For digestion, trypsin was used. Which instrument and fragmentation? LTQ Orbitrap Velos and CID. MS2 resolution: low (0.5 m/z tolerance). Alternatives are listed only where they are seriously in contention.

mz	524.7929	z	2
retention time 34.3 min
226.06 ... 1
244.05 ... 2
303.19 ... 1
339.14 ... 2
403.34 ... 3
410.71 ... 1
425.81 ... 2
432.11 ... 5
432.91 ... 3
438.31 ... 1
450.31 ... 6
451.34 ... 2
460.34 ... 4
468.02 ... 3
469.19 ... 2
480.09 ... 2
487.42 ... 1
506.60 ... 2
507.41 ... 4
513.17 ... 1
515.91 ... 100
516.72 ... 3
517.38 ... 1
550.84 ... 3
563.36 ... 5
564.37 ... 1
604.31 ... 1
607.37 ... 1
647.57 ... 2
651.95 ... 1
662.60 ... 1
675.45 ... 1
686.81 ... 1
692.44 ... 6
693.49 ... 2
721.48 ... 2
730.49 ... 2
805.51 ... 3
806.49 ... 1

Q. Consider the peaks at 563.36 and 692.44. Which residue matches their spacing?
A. gap=129.08; residue=glutamate (E); residue mass=129.04

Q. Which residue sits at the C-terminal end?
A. That is arginine (R).

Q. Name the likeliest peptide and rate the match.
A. ENLEIFKR, 0.99

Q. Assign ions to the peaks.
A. 450.31 [y3], 563.36 [y4], 692.44 [y5], 805.51 [y6], 403.34 [y6++], 460.34 [y7++], 339.14 [b3-H2O], 515.91 [prec-H2O++], 451.34 [y3 isotope], 564.37 [y4 isotope], 693.49 [y5 isotope], 806.49 [y6 isotope]